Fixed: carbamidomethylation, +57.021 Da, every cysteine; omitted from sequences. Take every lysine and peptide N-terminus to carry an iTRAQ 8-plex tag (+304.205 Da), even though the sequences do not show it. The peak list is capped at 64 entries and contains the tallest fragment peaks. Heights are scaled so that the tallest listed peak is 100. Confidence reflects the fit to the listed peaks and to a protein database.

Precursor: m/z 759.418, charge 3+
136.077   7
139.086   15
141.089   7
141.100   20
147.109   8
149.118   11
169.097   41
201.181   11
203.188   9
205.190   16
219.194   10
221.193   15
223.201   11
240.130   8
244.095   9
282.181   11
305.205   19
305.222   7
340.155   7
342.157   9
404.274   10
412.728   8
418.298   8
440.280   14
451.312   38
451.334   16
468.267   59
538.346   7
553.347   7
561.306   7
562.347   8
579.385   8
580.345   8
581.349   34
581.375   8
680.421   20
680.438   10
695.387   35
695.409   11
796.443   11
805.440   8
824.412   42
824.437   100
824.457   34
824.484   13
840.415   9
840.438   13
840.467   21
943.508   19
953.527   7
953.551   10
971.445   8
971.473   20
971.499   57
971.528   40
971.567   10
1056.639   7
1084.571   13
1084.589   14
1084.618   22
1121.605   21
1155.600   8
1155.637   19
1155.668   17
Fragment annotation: 451.312 = y1 +K, 579.385 = y2 +Q, 680.421 = y3 +T, 840.467 = y4 +C, 953.527 = y5 +L, 1121.605 = y7 +PA, 561.306 = y7^2, 468.267 = b1 +Y, 581.349 = b2 +I, 695.409 = b3 +N, 824.437 = b4 +E, 971.528 = b5 +F, 1084.589 = b6 +L, 1155.637 = b7 +A, 562.347 = y2-17, 440.280 = a1, 796.443 = a4, 943.508 = a5, 240.130 = int APA, 282.181 = int LAP, 136.077 = Y immonium
Possible peptides:
1. YINEFLAPALCTQK, confident, 99%
Modifications: only the fixed ones | Formula: C90[13C]14H166N24[15N]2O28S | Intensity explained: 43% | Cleavages seen: 12 of 13 | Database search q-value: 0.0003 | Taxon: Felis catus

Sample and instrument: The sample is from Felis catus. Conditions of this sample: time: 7 days post-infection. Cleaved with trypsin. Instrument used: TripleTOF 5600.